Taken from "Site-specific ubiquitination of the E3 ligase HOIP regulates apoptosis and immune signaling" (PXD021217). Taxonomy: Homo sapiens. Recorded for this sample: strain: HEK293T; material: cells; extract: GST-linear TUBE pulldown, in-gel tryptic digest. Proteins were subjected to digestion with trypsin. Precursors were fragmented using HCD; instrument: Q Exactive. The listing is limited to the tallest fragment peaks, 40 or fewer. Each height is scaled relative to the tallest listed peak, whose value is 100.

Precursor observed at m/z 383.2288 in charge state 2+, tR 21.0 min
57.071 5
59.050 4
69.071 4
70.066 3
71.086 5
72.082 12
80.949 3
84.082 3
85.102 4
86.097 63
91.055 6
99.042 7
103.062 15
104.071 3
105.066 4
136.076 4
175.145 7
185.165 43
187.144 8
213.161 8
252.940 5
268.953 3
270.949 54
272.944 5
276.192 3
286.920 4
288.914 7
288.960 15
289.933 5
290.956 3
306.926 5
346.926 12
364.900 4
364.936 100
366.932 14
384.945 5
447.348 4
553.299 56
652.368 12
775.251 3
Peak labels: 553.299 is y5, 652.368 is y6, 213.161 is b2, 185.165 is a2, 72.082 is immonium V, 84.082 is immonium K-NH3, 86.097 is immonium L/I
Best candidate: IVSTFAK
Probability: 0.65
Close rivals: none in contention